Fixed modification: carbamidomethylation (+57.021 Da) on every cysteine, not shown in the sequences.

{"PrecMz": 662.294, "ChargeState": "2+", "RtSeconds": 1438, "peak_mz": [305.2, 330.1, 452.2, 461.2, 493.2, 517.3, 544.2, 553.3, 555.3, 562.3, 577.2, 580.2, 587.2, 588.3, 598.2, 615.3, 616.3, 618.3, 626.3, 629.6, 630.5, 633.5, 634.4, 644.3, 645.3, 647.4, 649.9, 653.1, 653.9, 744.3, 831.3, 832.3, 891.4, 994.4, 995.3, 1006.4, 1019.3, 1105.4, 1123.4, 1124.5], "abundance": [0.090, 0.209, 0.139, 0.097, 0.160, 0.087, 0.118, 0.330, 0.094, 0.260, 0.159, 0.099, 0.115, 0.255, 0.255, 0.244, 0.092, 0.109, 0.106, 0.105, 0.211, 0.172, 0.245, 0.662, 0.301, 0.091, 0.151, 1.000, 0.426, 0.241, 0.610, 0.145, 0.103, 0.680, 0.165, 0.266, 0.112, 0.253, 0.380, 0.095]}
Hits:
1. SLEYSEYM(ox)TGK, 0.99
PTMs: oxidation on M8
Elemental formula: C57H86N12O22S
Bonds covered: 7 of 10
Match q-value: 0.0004
Measured neutral mass: 1322.573 Da
Order taken from the database: S1-L2, T9-K11
Peak assignments:
305.2: y3+
452.2: y4+
615.3: y5+
744.3: y6+
831.3: y7+
994.4: y8+
1123.4: y9+
330.1: b3+
493.2: b4+
580.2: b5+
1019.3: b8+
598.2: y5-NH3+
1105.4: y9-H2O+
553.3: y9-H2O++
562.3: y9++ or b5-H2O+
653.1: prec-H2O++
616.3: y5+ isotope
832.3: y7+ isotope
995.3: y8+ isotope
1124.5: y9+ isotope

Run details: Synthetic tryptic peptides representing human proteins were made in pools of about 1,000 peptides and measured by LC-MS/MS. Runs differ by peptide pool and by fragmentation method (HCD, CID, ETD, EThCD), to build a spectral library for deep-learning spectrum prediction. Sample details: run type: standard; material: synthetic tryptic peptide pool. Measured on Orbitrap Fusion ETD (CID). Fragments were measured at unit resolution, so match them within 0.5 m/z. These are synthetic peptides, not a digest.